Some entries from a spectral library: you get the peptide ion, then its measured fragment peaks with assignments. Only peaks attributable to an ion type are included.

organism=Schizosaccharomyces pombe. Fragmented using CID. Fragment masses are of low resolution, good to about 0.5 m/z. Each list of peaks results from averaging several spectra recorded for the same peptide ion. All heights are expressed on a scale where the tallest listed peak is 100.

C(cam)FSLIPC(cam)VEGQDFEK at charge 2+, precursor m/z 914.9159
1) 377.10   3 b3-H2O
2) 490.30   6 b4-H2O
3) 491.30   1 b4-H2O 13C
4) 508.20   3 b4
5) 593.30   4 a5
6) 603.30   5 b5-H2O
7) 621.30   13 b5
8) 622.40   3 b5 13C
9) 723.30   3 y6
10) 852.40   3 y7
11) 878.40   1 b7
12) 1208.40   100 y10
13) 1209.50   34 y10 13C
14) 1321.60   6 y11
15) 1322.60   3 y11 13C
Estimated confidence: 99%

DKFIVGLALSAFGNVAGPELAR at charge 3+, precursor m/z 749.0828
1) 359.40   3 y3
2) 504.50   4 b4
3) 585.50   17 y5
4) 603.60   6 b5
5) 642.50   90 y6
6) 643.50   14 y6 13C
7) 660.80   15 b13++
8) 713.30   100 y7
9) 717.40   14 b14++
10) 767.10   21 b15++
11) 831.20   17 b17++
12) 844.60   7 b8
13) 926.60   4 y9
14) 944.10   12 b19++
15) 957.60   7 b9
16) 983.60   10 y10
Estimated confidence: 99%

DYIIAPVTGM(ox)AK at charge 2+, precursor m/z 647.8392
1) 251.20   12 a2
2) 279.10   15 b2
3) 392.20   20 b3
4) 393.40   2 b3 13C
5) 422.40   3 y4
6) 505.40   23 b4
7) 508.80   9 y10++
8) 523.20   3 y5
9) 548.40   8 a5
10) 576.40   50 b5
11) 577.30   11 b5 13C
12) 719.40   100 y7
13) 720.40   10 y7 13C
14) 790.50   77 y8
15) 791.60   11 y8 13C
16) 873.40   5 b8
17) 903.30   39 y9
18) 904.40   6 y9 13C
19) 1016.40   9 y10
20) 1148.60   3 b11
Estimated confidence: 99%

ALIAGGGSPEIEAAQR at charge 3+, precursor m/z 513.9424
1) 185.10   9 b2
2) 298.20   16 b3
3) 303.20   23 y2
4) 356.40   10 y3-H2O
5) 369.30   27 b4
6) 374.20   72 y3
7) 426.40   18 b5
8) 428.30   32 y4-NH3
9) 445.40   80 y4
10) 457.40   52 y8++
11) 529.70   14 y10++
12) 548.40   45 b12++
13) 557.90   21 y11++
14) 574.40   80 y5
15) 583.80   71 b13++
16) 586.30   100 y12++
17) 621.90   69 y13++
18) 627.30   26 b8
19) 678.50   80 y14++
20) 687.40   14 y6
21) 853.40   67 b10
22) 1095.60   19 b12
Estimated confidence: 99%

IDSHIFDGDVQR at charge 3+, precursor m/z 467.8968
1) 175.10   3 y1
2) 229.20   9 b2
3) 303.20   19 y2
4) 402.30   25 y3
5) 403.30   3 y3 13C
6) 414.80   16 b7++
7) 453.00   19 b4
8) 500.90   11 b9++
9) 517.40   10 y4
10) 566.40   11 b5
11) 567.40   2 b5 13C
12) 574.30   23 y5
13) 575.40   6 y5 13C
14) 578.40   21 y10-H2O++
15) 587.60   64 y10++
16) 636.00   39 y11-H2O++
17) 645.00   100 y11++
18) 689.30   23 y6
19) 690.30   5 y6 13C
20) 713.40   7 b6
21) 714.50   3 b6 13C
22) 828.50   4 b7
23) 836.30   11 y7
24) 949.50   4 y8
25) 1000.40   5 b9
Estimated confidence: 99%